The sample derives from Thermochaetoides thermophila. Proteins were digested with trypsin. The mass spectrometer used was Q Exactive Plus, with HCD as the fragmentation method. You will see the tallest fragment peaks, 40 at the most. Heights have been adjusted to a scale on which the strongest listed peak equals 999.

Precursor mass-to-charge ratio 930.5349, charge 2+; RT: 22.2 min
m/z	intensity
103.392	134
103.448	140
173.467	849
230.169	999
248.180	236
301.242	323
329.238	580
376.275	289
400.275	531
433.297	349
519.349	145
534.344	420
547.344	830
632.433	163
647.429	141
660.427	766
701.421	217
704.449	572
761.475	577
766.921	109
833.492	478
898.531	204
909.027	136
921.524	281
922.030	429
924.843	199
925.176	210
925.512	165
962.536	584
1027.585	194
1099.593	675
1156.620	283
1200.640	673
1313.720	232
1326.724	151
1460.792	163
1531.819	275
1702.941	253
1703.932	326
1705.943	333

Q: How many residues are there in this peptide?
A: 13 residues long.

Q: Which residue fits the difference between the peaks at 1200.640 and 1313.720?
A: The interval measures 113.080 and matches leucine or isoleucine (L/I), residue mass 113.084.

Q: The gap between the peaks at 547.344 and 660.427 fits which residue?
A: The interval measures 113.083 and matches leucine or isoleucine (L/I), residue mass 113.084.

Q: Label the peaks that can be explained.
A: intact tag = 230.169, b3 = 547.344, b4 = 660.427, y8 = 1099.593, y9 = 1200.640, y7 = 962.536, b1 = 329.238, b5 = 761.475, y5 = 704.449, b2 = 400.275, y6 = 833.492, precursor-H2O^2+ 13C = 922.030, y3 = 534.344, y2 = 433.297, a1 = 301.242, y1 = 376.275, b8 = 1156.620, precursor-H2O^2+ = 921.524, y12 = 1531.819, y10 = 1313.720, b6 = 898.531, b7 = 1027.585, a4 = 632.433, y11 = 1460.792, b10 = 1326.724, a3 = 519.349, y4 = 647.429

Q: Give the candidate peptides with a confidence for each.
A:
#1 (tmt)-VAFITHEEGLTGK(tmt): firm